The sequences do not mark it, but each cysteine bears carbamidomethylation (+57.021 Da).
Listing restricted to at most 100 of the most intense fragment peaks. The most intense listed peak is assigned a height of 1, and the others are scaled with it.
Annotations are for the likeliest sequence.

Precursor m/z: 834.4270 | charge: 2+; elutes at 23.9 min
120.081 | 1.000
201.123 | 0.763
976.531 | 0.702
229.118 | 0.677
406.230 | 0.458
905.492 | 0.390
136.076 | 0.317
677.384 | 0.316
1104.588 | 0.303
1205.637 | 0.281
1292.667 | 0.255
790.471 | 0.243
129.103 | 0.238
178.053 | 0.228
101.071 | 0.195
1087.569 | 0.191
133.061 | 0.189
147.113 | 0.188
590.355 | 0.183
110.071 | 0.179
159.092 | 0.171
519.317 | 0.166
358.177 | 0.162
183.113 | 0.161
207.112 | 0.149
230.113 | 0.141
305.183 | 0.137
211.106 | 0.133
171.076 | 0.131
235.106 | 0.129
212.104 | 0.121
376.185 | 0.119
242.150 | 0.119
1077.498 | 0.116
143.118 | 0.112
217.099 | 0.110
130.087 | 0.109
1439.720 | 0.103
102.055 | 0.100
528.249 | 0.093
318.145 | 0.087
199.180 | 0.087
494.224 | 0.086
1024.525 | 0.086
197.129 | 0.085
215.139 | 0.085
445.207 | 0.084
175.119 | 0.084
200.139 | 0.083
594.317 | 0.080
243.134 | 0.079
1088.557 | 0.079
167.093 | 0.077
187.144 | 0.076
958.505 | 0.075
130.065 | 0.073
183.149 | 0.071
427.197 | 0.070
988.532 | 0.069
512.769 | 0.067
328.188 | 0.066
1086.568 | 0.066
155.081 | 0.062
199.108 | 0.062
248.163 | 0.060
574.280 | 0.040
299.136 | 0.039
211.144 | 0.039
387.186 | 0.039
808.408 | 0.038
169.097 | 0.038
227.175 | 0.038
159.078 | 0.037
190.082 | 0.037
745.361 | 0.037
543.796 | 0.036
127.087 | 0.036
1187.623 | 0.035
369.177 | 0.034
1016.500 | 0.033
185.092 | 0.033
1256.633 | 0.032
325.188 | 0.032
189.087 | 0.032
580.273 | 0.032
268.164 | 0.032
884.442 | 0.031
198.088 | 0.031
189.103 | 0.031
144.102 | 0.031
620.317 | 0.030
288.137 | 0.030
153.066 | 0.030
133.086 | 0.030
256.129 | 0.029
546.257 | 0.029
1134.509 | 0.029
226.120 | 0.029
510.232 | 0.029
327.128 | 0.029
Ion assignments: y1 (147.113) | y2 (248.163) | y3 (305.183) | y4 (406.230) | y5 (519.317) | y6 (590.355) | y7 (677.384) | y8 (790.471) | y9 (905.492) | y10 (976.531) | y11 (1104.588) | y12 (1205.637) | y13 (1292.667) | y14 (1439.720) | b2 (229.118) | b3 (376.185) | y1-H2O (129.103) | y1-NH3 (130.087) | y11-H2O (1086.568) | y11-NH3 (1087.569) | y11-H2O²⁺ (543.796) | y12-H2O (1187.623) | y12-H2O²⁺ (594.317) | b2-H2O (211.106) | b3-H2O (358.177) | b4-H2O (445.207) | b5-H2O (546.257) | b7-H2O (745.361) | a1 (102.055) | a2 (201.123) | internal SA (159.078) | internal ST-H2O (171.076) | internal IT-CO (187.144) | internal ST (189.087) | internal IT-H2O (197.129) | internal FS-CO (207.112) | internal TQ-H2O (212.104) | internal IT (215.139) | internal FS-H2O (217.099) | internal TQ (230.113) | internal FS (235.106) | internal ADLS (387.186) | immonium Q (101.071) | immonium F (120.081)
Assignment: EVFSTQADLSAITGTK (prob. 99%)
Calculated monoisotopic mass: 1666.8414 Da
Precursor error: -1.2 ppm
Share of listed intensity explained: 69%
Bond coverage: 14 of 15
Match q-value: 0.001

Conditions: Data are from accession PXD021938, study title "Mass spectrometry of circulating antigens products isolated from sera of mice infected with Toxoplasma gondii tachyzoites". The sample: organism: Mus musculus infected with Toxoplasma gondii; material: serum; treatment: infection with T. gondii RH tachyzoites; time: 60 h post-infection; extract: immunoprecipitation with anti-ESA mouse serum, SDS-PAGE. Digestion enzyme: trypsin. Source instrument: Q Exactive HF.